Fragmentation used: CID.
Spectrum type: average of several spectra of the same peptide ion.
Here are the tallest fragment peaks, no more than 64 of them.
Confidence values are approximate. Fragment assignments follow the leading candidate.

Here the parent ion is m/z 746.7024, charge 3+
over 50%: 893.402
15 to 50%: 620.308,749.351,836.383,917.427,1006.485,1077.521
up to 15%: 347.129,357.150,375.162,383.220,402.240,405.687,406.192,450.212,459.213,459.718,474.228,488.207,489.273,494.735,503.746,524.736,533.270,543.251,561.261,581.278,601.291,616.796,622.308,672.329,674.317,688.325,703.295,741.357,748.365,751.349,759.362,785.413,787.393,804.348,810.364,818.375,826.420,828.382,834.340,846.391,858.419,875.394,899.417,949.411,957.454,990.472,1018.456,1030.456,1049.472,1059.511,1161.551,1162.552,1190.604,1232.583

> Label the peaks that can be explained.
402.240 is y4 | 489.273 is y5 +S | 620.308 is y6 +M | 749.351 is y7 +E | 836.383 is y8 +S | 893.402 is y9 +G | 1006.485 is y10 +L | 503.746 is y10^2+ | 1077.521 is y11 +A | 1190.604 is y12 +I | 375.162 is b3 +LTC[+57.0215] | 474.228 is b4 +V | 561.261 is b5 +S | 759.362 is b7 +PT | 846.391 is b8 +S | 917.427 is b9 +A | 1161.551 is b11 +MI | 1232.583 is b12 +A | 818.375 is y8-H2O | 875.394 is y9-H2O | 1059.511 is y11-H2O | 688.325 is y14-NH3^2+ | 357.150 is b3-H2O | 543.251 is b5-H2O | 741.357 is b7-H2O | 828.382 is b8-H2O | 899.417 is b9-H2O | 1030.456 is b10-H2O | 533.270 is a5 | 347.129 is int(C[+57.0215]VS) | 488.207 is int(PTSAM) | 601.291 is int(PTSAMI) | 1162.552 is b11 isotope

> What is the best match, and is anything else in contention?
#1 LTC[+57.0215]VSPTSAMIALGSEMSGGIR (confident, 99%)